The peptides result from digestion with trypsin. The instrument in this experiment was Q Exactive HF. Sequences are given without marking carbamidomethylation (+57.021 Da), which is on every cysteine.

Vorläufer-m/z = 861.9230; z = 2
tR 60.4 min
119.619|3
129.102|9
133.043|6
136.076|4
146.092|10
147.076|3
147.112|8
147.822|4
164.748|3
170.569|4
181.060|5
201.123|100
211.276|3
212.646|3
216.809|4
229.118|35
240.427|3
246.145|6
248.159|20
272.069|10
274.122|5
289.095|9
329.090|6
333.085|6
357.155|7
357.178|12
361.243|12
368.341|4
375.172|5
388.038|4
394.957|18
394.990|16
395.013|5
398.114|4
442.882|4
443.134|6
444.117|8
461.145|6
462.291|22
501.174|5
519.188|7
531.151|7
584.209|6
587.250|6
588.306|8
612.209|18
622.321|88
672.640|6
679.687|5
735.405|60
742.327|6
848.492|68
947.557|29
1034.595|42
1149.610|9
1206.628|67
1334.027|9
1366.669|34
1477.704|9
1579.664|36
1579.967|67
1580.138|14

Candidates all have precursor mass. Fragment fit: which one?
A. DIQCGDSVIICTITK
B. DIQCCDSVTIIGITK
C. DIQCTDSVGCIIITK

Answer: A, DIQCGDSVIICTITK. b and y ion matches: 14 for A, 7 for B and 7 for C.

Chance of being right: 99%
Peak annotations:
201.123	a2+
622.321	y5+
848.492	y7+
1206.628	y11+
735.405	y6+
1034.595	y9+
229.118	b2+
1366.669	y12+
947.557	y8+
462.291	y4+
248.159	y2+
361.243	y3+
357.178	b3+
129.102	y1-H2O+
1149.610	y10+
1477.704	y13-NH3+
289.095	QC internal
147.112	y1+
357.155	ICT-H2O internal
333.085	CGD internal
133.043	immonium C(cam)
461.145	QCGD internal
375.172	ICT internal
274.122	IC internal